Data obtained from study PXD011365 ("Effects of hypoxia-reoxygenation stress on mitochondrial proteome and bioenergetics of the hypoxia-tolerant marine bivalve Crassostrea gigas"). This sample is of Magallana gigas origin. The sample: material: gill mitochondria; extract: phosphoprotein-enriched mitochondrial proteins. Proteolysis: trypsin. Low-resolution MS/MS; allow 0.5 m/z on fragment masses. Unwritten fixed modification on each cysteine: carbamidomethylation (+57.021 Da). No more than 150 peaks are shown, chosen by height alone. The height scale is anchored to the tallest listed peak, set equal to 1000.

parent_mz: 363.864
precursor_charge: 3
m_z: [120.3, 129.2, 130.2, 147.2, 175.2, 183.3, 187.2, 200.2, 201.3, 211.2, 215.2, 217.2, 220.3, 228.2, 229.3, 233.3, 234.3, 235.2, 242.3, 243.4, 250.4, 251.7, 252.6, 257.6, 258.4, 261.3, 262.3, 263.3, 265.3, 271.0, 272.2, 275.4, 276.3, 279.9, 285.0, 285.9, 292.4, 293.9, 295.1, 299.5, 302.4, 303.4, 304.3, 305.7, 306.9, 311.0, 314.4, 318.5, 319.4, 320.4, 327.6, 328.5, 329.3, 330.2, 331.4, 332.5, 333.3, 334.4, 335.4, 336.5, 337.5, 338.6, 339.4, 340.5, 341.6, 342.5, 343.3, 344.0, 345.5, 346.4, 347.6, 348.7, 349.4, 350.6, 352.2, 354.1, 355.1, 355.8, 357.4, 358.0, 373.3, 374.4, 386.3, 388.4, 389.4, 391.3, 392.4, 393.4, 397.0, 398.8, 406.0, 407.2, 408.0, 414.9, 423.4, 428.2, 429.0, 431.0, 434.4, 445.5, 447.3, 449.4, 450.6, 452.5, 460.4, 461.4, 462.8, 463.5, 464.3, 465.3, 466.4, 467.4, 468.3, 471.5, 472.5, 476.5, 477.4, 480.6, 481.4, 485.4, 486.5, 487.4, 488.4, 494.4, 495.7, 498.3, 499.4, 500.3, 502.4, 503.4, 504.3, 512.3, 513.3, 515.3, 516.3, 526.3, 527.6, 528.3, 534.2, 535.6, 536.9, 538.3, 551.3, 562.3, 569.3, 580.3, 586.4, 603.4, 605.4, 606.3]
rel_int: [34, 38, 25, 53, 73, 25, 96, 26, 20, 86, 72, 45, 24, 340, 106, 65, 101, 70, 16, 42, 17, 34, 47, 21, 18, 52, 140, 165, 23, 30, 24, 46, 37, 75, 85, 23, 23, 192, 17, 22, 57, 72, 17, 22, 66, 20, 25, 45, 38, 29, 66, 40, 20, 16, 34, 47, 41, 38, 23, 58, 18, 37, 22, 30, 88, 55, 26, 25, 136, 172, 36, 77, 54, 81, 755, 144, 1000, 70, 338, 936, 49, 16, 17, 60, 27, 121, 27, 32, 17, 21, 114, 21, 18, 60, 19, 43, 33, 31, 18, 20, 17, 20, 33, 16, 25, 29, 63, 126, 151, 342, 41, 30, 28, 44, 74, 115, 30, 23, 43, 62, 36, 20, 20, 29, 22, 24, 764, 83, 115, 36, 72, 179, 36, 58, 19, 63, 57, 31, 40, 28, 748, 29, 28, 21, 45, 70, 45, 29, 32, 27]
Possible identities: {"QKVETLEDK": "very strong"}
Elemental formula: C46H80N12O18
Theoretical neutral mass: 1088.5714 Da
Intensity explained: 15%
Precursor neutral mass: 1088.570 Da
Residues the ladder does not order: Q1-T5, D8-K9
Interpreted peaks: b4-H2O^2 (234.3) | y2 (262.3) | b5^2 (293.9) | b6^2 (350.6) | precursor-H2O^3 (358.0) | y3 (391.3) | y3 M+1 (392.4) | b8-H2O^2 (463.5) | b5 (586.4)